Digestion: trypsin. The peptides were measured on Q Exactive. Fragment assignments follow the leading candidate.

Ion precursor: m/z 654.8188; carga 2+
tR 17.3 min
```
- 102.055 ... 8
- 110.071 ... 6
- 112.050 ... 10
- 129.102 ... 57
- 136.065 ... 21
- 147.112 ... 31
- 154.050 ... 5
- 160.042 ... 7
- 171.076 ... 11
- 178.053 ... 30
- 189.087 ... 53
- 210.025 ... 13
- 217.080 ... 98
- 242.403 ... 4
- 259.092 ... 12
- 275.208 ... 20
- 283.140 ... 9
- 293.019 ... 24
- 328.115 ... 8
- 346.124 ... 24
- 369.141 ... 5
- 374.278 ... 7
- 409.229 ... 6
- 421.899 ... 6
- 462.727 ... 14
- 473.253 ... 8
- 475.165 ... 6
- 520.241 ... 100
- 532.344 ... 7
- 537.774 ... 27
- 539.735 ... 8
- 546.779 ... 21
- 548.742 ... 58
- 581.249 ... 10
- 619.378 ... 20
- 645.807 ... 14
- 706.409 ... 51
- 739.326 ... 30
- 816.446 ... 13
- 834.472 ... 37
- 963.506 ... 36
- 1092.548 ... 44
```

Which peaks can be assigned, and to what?
  147.112 y(1)+ +K
  275.208 y(2)+ +K
  374.278 y(3)+ +V
  532.344 y(5)+ +AS
  619.378 y(6)+ +S
  706.409 y(7)+ +S
  834.472 y(8)+ +Q
  963.506 y(9)+ +E
  1092.548 y(10)+ +E
  546.779 y(10)++
  217.080 b(2)+ +SE
  346.124 b(3)+ +E
  475.165 b(4)+ +E
  129.102 y(1)-H2O+
  816.446 y(8)-H2O+
  409.229 y(8)-NH3++
  473.253 y(9)-H2O++
  537.774 y(10)-H2O++
  328.115 b(3)-H2O+
  189.087 a(2)+
  645.807 precursor-H2O++
  259.092 internal EE
  102.055 imm(E)

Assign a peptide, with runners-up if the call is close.
SEEEQSSASVKK - 99%

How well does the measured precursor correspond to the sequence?
Calculated m/z: 654.8175; error: +2.0 ppm.

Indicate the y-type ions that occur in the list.
y1, y2, y3, y5, y6, y7, y8, y9 and y10.